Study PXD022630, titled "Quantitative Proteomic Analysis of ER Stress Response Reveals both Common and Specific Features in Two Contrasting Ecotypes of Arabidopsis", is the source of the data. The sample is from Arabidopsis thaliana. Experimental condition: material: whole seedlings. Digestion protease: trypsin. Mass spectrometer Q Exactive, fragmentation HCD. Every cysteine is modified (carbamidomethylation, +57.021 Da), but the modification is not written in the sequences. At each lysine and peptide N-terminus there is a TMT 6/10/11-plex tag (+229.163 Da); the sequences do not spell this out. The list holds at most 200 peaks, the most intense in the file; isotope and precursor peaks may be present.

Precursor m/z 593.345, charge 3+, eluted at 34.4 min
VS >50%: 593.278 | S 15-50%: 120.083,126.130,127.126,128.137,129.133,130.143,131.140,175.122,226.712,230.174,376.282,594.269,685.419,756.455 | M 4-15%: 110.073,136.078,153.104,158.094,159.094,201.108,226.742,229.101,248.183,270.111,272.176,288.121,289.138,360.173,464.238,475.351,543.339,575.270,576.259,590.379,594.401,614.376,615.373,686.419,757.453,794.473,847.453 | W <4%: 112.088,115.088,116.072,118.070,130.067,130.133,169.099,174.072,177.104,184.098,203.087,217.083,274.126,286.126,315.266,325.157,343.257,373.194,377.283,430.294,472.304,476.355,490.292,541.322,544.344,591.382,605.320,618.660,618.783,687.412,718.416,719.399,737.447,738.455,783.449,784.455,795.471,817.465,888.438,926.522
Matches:
1. IEAAAAPMGFDVK 0.99
Modifications: only the fixed ones | Formula: C75[13C]8H134N16[15N]2O22S | Calculated monoisotopic mass: 1776.9850 Da | Bonds covered: 11 of 12 | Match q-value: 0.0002 | Observed mass: 1777.013 Da | Stretches of unproven order: P7-M8
Labelled peaks:
120.083,imm. F
126.130,reporter ion
127.126,reporter ion
128.137,reporter ion
129.133,reporter ion
130.133,reporter ion
130.143,reporter ion
131.140,reporter ion
230.174,intact tag
286.126,internal PMG
315.266,a1+
343.257,b1+
376.282,y1+
377.283,y1+ iso1
472.304,b2+
475.351,y2+
476.355,y2+ iso1
543.339,b3+
544.344,b3+ iso1
590.379,y3+
591.382,y3+ iso1
614.376,b4+
615.373,b4+ iso1
685.419,b5+
686.419,b5+ iso1
687.412,b5+ iso2
737.447,y4+
738.455,y4+ iso1
756.455,b6+
757.453,b6+ iso1
794.473,y5+
795.471,y5+ iso1